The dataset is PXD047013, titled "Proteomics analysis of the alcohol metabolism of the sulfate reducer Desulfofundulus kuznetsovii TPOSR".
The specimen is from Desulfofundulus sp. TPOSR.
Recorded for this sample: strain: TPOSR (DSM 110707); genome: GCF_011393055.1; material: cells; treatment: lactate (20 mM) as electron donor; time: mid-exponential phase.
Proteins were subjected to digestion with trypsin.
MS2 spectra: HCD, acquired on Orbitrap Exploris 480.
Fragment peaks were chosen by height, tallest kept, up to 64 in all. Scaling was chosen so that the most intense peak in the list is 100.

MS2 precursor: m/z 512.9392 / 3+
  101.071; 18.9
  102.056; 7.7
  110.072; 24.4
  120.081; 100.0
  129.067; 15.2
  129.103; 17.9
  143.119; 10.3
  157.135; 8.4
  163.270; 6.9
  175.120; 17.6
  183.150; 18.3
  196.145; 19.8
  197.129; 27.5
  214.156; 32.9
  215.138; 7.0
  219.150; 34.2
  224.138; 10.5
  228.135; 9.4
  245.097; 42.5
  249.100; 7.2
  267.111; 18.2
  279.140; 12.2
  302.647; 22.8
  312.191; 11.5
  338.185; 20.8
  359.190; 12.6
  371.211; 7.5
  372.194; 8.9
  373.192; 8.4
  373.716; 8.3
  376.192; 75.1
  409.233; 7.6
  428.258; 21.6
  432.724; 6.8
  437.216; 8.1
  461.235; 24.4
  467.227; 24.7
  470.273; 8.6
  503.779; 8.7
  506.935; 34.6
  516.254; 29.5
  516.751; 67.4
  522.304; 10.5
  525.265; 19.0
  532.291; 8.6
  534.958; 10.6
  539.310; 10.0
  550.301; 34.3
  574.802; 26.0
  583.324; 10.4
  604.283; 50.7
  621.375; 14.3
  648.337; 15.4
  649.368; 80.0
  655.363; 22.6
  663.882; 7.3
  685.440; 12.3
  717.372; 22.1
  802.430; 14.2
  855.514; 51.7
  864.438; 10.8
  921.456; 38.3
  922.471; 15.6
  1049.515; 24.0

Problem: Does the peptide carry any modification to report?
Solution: No, none.

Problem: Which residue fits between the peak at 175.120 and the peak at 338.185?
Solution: The distance between the peaks is 163.065, which fits the residue mass of tyrosine (Y), 163.063.

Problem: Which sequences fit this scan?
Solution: QIFVQGFLHEYR
Probability: 99%

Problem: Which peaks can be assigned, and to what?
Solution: 101.071 -> a1, 102.056 -> E immonium, 110.072 -> H immonium, 120.081 -> F immonium, 175.120 -> y1, 214.156 -> a2, 224.138 -> b2-H2O, 228.135 -> int VQ, 249.100 -> int HE-H2O, 267.111 -> int HE, 302.647 -> y4++, 338.185 -> y2, 359.190 -> y5++, 371.211 -> b3-H2O, 372.194 -> b3-NH3, 432.724 -> y6++, 461.235 -> y7++, 467.227 -> y3, 506.935 -> parent-H2O+++, 516.254 -> y8-H2O++, 516.751 -> y8-NH3++, 525.265 -> y8++, 574.802 -> y9++, 604.283 -> y4, 648.337 -> y10++, 655.363 -> b6-H2O, 717.372 -> y5, 802.430 -> b7-H2O, 864.438 -> y6, 921.456 -> y7, 1049.515 -> y8